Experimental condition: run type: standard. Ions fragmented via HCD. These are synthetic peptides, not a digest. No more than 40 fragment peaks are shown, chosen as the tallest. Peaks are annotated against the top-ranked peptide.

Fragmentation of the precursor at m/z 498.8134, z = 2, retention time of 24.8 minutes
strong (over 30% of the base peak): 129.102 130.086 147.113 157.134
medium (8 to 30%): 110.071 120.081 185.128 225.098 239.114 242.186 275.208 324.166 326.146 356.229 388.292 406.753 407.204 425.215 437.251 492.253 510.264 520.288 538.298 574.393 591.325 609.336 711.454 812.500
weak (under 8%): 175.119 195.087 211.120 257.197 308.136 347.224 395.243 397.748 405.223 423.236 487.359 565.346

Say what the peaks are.
110.071 -> imm. H | 129.102 -> y1-H2O | 130.086 -> y1-NH3 | 147.113 -> y1 | 157.134 -> a2 | 185.128 -> b2 | 211.120 -> int. TH-CO | 225.098 -> int. HS | 239.114 -> int. TH | 242.186 -> int. LK | 257.197 -> y2-H2O | 275.208 -> y2 | 308.136 -> int. THS-H2O | 324.166 -> int. HSV | 326.146 -> int. THS | 347.224 -> y6-H2O^2+ | 356.229 -> y6^2+ | 388.292 -> y3 | 395.243 -> a4 | 397.748 -> y7-H2O^2+ | 405.223 -> b4-H2O | 406.753 -> y7^2+ | 423.236 -> b4 | 425.215 -> int. THSV | 437.251 -> int. HSVL | 487.359 -> y4 | 492.253 -> b5-H2O | 510.264 -> b5 | 574.393 -> y5 | 591.325 -> b6-H2O | 609.336 -> b6 | 711.454 -> y6 | 812.500 -> y7

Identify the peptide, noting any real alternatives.
ALTHSVLKK
Reliability: 99%
Close rivals: none close

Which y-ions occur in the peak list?
y1, y2, y3, y4, y5, y6 and y7.

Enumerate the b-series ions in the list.
b2, b4, b5 and b6.